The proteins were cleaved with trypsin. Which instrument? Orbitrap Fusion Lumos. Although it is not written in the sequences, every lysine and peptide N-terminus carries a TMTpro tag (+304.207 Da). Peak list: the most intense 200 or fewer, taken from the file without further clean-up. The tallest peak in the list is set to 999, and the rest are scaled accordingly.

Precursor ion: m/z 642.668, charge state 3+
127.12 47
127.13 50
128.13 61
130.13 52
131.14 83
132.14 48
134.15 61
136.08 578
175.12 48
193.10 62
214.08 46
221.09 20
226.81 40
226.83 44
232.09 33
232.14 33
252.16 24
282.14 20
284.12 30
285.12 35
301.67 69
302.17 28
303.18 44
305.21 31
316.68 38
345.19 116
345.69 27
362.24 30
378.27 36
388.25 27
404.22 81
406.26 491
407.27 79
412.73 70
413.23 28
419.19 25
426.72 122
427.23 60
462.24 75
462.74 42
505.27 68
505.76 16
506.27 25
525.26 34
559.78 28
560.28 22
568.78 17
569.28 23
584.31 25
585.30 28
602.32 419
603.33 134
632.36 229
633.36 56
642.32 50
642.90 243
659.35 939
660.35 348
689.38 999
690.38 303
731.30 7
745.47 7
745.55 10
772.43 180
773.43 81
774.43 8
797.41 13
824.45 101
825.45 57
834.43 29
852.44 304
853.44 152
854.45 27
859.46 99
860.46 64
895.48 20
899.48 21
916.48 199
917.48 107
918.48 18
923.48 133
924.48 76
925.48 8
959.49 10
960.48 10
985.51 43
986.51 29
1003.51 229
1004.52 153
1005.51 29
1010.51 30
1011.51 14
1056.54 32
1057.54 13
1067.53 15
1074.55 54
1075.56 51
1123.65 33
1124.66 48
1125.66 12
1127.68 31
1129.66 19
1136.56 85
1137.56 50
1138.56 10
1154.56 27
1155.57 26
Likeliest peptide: TPEGYASGSLGPTTAGR
Assignment confidence: 0.99
Modifications: only the fixed ones | Molecular formula: C76[13C]7H133N21[15N]2O29 | Calculated monoisotopic mass: 1924.9815 Da | Share of listed intensity explained: 85% | Bonds covered: 15 of 16 | Neutral mass: 1924.982 Da
What each peak is:
ion	m/z
y1+	175.12
y2+	232.14
y3+	303.18
y4+	404.22
y5+	505.27
y6+	602.32
y6++	301.67
y7+	659.35
y8+	772.43
y9+	859.46
y10+	916.48
y11+	1003.51
y12+	1074.55
b1+	406.26
b3+	632.36
b4+	689.38
b5+	852.44
b6+	923.48
b7+	1010.51
b8+	1067.53
b9+	1154.56
y6-H2O+	584.31
y6-NH3+	585.30
y11-H2O+	985.51
y12-H2O+	1056.54
b5-H2O+	834.43
b9-H2O+	1136.56
a1+	378.27
a5+	824.45
a6+	895.48
int. GY-CO	193.10
int. SGS-H2O	214.08
int. GY	221.09
int. SGS	232.09
int. PEG	284.12
Imm-Y	136.08
cleaved tag	305.21
tag reporter	127.12
tag reporter	127.13
tag reporter	128.13
tag reporter	130.13
tag reporter	131.14
tag reporter	132.14
tag reporter	134.15
y6++ isotope	302.17
b1+ isotope	407.27
y6+ isotope	603.33
b3+ isotope	633.36
y7+ isotope	660.35
b4+ isotope	690.38
y8+ isotope	773.43
y8+ 2nd isotope	774.43
a5+ isotope	825.45
b5+ isotope	853.44
b5+ 2nd isotope	854.45
y9+ isotope	860.46
y10+ isotope	917.48
y10+ 2nd isotope	918.48
b6+ isotope	924.48
b6+ 2nd isotope	925.48
y11-H2O+ isotope	986.51
y11+ isotope	1004.52
y11+ 2nd isotope	1005.51
b7+ isotope	1011.51
y12-H2O+ isotope	1057.54
y12+ isotope	1075.56
b9-H2O+ isotope	1137.56
b9-H2O+ 2nd isotope	1138.56
b9+ isotope	1155.57